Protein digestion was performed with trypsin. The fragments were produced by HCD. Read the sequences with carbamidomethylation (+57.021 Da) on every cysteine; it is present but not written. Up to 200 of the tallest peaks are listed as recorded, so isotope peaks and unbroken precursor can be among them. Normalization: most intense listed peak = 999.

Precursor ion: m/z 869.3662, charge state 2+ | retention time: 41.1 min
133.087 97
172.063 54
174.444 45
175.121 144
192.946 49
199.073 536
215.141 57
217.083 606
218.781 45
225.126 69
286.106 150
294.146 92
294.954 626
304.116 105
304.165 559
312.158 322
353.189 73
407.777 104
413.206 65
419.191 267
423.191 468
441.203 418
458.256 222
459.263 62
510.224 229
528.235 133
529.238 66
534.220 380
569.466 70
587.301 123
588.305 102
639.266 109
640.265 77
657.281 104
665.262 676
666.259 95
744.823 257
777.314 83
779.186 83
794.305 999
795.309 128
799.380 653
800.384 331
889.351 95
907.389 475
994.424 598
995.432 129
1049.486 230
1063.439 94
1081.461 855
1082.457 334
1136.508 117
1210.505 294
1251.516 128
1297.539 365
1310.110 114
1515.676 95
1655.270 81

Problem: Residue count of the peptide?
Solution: Length: 15 residues.

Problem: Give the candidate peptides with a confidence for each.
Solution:
1. [-17.0265]-QLSESESSLEMDDER | 99%

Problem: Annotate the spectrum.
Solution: 175.12 -> y(1), 199.07 -> internal SE-H2O, 217.08 -> internal SE, 225.13 -> b(2), 286.11 -> internal SES-H2O, 294.15 -> b(3)-H2O, 304.12 -> internal SES, 304.17 -> y(2), 312.16 -> b(3), 413.21 -> a(4), 419.19 -> y(3), 423.19 -> b(4)-H2O, 441.20 -> b(4), 510.22 -> b(5)-H2O, 528.24 -> b(5), 529.24 -> b(5) iso1, 534.22 -> y(4), 639.27 -> b(6)-H2O, 640.27 -> b(6)-H2O iso1, 657.28 -> b(6), 665.26 -> y(5), 666.26 -> y(5) iso1, 794.31 -> y(6), 795.31 -> y(6) iso1, 907.39 -> y(7), 994.42 -> y(8), 995.43 -> y(8) iso1, 1063.44 -> y(9)-H2O, 1081.46 -> y(9), 1082.46 -> y(9) iso1, 1210.51 -> y(10), 1297.54 -> y(11)

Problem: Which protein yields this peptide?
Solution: Coiled-coil domain-containing protein 6 (CCDC6, Q16204), residues 321 to 335.

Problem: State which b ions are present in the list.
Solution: b2, b3, b4, b5 and b6.